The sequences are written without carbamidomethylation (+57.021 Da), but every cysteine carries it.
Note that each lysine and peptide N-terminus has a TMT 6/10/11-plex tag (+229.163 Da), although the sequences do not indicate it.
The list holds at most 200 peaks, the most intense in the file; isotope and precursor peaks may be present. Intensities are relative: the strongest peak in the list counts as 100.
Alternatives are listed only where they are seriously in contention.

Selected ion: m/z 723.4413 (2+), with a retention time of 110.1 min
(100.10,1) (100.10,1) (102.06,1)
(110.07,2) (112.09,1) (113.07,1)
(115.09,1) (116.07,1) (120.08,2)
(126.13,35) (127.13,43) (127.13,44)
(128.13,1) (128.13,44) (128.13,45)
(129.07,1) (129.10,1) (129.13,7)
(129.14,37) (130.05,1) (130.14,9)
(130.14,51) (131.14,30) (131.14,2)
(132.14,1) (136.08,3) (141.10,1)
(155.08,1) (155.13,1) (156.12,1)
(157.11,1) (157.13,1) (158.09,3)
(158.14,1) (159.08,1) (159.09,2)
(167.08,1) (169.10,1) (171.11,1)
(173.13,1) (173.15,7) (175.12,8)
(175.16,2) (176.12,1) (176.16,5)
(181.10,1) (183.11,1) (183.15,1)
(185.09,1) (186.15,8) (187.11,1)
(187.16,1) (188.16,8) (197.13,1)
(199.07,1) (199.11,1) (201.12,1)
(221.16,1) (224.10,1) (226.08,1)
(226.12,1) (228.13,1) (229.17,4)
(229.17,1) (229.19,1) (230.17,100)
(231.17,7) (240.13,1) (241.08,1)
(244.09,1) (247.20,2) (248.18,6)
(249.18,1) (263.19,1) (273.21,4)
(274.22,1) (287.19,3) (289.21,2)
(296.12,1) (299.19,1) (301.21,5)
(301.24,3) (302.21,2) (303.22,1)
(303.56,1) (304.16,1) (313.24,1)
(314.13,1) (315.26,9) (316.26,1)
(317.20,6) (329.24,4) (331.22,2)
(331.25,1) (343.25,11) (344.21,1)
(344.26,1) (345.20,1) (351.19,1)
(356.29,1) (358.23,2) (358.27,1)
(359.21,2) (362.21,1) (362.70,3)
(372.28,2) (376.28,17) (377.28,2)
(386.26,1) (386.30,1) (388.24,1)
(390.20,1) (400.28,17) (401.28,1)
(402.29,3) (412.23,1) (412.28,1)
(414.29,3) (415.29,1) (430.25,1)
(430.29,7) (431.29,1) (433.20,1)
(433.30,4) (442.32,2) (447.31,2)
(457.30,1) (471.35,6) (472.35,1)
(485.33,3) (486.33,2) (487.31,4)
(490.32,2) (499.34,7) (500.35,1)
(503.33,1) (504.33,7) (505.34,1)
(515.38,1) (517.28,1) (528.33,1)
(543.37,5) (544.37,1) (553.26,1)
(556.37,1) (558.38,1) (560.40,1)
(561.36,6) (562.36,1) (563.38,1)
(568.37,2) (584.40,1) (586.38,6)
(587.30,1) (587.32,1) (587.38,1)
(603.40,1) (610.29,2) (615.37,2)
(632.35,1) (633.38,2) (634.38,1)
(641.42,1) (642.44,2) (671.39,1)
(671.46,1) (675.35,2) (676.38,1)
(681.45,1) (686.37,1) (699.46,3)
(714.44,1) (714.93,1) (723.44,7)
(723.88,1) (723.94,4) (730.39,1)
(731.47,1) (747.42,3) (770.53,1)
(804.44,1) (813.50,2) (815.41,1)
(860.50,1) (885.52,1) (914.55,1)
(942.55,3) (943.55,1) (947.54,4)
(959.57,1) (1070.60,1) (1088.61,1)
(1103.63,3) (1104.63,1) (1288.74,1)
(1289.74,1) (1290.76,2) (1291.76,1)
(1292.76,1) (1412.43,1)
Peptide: LGVSLNEQK
Match probability: 99%
Other possibilities: nothing close
Molecular formula: C58[13C]8H114N14[15N]2O19
Calculated mass: 1444.8655 Da
Error: +1.7 ppm
Matched intensity: 73%
Bonds covered: 8 of 8
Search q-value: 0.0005
Peak annotations:
intact tag 230.17
tag reporter 130.14
tag reporter 128.13
tag reporter 127.13
tag reporter 128.13
tag reporter 127.13
tag reporter 129.14
tag reporter 126.13
tag reporter 131.14
y1 376.28
b2 400.28
b1 343.25
a1 315.26
tag reporter 130.14
b3 499.34
intact tag isotope 231.17
p++ 723.44
y2 504.33
tag reporter 129.13
a3 471.35
b4 586.38
p++ isotope 723.94
y2-NH3 487.31
y6 947.54
b5 699.46
y8 1103.63
y4 747.42
b7 942.55
b6 813.50
y1 isotope 377.28
y3 633.38
a2 372.28
y3-H2O 615.37
tag reporter 131.14
b4-H2O 568.37
b2 isotope 401.28
b8 1070.60
a4 558.38
y5 860.50
b4 isotope 587.38
a7 914.55
a1 isotope 316.26
p-H2O++ 714.44
tag reporter isotope 132.14
tag reporter 128.13
y4-NH3 730.39
b1 isotope 344.26
a5 671.46
imm(E) 102.06
b3 isotope 500.35
y8 isotope 1104.63
y1-H2O 358.27
b5-H2O 681.45
y2 isotope 505.34
p-NH3++ 714.93
a3 isotope 472.35
y3 isotope 634.38
b7 isotope 943.55

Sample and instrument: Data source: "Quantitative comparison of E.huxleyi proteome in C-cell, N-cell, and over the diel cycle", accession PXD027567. The biological source of the sample is Emiliania huxleyi. The proteins underwent trypsin digestion. Data were collected with HCD fragmentation on Q Exactive HF.